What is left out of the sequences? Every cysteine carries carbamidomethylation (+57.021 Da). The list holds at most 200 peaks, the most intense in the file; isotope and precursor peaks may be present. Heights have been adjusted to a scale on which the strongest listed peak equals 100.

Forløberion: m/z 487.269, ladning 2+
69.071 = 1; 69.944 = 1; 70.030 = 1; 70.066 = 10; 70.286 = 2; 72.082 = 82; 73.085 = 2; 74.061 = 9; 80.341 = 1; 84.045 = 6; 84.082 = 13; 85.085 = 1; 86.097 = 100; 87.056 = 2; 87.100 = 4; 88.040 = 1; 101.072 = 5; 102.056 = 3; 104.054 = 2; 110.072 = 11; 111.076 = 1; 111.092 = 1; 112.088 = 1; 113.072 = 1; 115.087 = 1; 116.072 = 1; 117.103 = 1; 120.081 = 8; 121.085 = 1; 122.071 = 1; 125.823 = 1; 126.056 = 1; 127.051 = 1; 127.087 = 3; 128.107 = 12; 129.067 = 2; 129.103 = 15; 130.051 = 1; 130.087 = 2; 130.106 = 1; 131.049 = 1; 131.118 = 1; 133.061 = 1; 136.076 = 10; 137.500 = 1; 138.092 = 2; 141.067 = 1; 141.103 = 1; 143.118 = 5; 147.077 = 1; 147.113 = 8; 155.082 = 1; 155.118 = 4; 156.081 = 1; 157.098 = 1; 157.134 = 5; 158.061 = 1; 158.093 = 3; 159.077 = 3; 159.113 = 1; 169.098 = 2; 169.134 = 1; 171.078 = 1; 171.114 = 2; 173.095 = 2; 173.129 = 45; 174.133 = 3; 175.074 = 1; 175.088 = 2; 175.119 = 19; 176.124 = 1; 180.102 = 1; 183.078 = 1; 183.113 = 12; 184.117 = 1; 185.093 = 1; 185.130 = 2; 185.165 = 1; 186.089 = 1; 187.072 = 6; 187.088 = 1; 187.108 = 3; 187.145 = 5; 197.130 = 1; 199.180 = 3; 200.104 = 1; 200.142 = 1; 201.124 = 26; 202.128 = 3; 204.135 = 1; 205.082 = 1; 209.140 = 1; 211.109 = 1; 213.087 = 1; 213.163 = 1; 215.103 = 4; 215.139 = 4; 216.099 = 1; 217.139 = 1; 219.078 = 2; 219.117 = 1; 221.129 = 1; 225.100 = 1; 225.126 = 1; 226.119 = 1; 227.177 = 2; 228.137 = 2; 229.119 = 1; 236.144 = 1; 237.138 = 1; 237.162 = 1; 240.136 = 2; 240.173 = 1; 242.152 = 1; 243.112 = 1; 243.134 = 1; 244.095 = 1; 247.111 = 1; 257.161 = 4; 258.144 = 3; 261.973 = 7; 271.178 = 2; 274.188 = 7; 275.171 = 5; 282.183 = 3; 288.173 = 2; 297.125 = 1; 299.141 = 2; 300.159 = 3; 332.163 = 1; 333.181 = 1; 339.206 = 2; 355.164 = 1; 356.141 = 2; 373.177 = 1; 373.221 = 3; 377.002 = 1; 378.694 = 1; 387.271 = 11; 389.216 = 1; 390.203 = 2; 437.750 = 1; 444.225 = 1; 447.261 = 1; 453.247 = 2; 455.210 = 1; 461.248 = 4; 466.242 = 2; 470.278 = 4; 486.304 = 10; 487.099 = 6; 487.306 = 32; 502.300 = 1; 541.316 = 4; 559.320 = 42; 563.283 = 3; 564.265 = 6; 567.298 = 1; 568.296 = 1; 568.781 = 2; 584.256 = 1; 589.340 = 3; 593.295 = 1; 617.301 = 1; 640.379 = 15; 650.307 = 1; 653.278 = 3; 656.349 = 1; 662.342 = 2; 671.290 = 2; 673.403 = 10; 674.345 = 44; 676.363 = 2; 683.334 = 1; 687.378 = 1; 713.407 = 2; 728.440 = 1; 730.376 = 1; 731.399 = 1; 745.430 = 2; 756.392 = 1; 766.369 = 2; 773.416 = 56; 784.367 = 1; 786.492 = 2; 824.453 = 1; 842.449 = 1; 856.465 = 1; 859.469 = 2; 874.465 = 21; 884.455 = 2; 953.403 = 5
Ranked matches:
- VTVDGDIVR (0.99)
Theoretical neutral mass: 972.5240 Da; Explained intensity: 56%; Bonds covered: 8 of 8; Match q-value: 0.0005; Neutral mass: 972.523 Da
Ion assignments:
* 175.12 = y1+
* 274.19 = y2+
* 387.27 = y3+
* 502.30 = y4+
* 559.32 = y5+
* 674.35 = y6+
* 773.42 = y7+
* 874.47 = y8+
* 201.12 = b2+
* 158.09 = y1-NH3+
* 257.16 = y2-NH3+
* 756.39 = y7-NH3+
* 183.11 = b2-H2O+
* 282.18 = b3-H2O+
* 173.13 = a2+
* 187.11 = internal VD-CO
* 215.10 = internal VD
* 229.12 = internal DI
* 72.08 = V immonium
* 74.06 = T immonium
* 86.10 = L/I immonium
* 88.04 = D immonium
* 112.09 = R-NH3 immonium
* 73.09 = V immonium 13C
* 87.10 = L/I immonium 13C
* 174.13 = a2+ 13C
* 176.12 = y1+ 13C
* 184.12 = b2-H2O+ 13C
* 202.13 = b2+ 13C

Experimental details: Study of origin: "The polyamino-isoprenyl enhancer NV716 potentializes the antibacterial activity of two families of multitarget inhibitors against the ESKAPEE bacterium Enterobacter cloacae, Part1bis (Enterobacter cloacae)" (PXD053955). In terms of species, the sample is from Enterobacter cloacae. Conditions of this sample: strain: ATCC 23355; material: cell lysate; extract: streptavidin enrichment of click-labelled proteins. Cleaved with trypsin. MS/MS acquired on Q Exactive Plus. The peak lists were processed by MaxQuant, which moves fragments of known charge to their 1+ m/z.